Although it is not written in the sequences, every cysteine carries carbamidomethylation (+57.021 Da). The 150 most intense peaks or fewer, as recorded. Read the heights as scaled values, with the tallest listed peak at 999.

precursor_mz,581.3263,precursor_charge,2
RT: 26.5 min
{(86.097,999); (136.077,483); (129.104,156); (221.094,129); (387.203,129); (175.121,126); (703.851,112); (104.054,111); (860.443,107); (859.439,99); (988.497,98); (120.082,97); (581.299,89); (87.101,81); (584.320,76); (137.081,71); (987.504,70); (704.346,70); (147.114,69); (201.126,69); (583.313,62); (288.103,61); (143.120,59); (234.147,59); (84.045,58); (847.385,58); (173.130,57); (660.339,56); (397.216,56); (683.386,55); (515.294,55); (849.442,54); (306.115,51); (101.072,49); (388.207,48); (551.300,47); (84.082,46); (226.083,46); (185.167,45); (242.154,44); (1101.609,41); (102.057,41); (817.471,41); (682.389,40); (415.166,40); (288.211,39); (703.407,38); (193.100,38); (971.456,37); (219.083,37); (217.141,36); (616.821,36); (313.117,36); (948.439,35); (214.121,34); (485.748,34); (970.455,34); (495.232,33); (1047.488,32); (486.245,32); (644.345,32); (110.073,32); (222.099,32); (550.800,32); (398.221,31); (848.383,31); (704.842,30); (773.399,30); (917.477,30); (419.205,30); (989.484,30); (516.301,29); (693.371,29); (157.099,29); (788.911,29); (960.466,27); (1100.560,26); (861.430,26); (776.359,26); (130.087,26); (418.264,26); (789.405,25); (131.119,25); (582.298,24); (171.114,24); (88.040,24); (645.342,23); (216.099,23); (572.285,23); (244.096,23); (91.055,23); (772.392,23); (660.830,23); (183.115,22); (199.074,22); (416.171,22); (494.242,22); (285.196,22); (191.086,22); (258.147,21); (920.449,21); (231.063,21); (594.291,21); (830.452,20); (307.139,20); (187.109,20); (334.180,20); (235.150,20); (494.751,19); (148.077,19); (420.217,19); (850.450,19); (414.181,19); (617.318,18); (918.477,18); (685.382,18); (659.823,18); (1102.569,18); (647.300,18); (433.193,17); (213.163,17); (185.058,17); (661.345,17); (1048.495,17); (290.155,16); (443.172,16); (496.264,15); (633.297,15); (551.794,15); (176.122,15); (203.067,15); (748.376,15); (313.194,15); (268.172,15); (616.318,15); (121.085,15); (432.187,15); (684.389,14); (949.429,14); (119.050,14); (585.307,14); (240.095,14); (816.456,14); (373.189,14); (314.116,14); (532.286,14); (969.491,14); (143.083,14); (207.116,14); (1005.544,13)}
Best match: GVGVGVVVTSCK
Chance of being right: 70%
Measured neutral mass: 1160.638 Da
Fragment annotation: Imm-K-NH3 84.082; a2 129.104; y1-NH3 130.087; y1 147.114; b2 157.099; b3 214.121; a4 285.196; y2 307.139; b4 313.194; y10-NH3^2+ 494.751; y4 495.232; y5 594.291; y6 693.371; y8 849.442; y8 M+1 850.450; y10-NH3 988.497; y10 1005.544

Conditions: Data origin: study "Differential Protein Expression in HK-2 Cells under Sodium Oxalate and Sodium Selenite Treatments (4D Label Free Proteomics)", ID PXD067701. Organism(s): Homo sapiens. Experimental condition: strain: HK-2; material: cells. The protease here was trypsin. Run on Q Exactive, fragmented with HCD.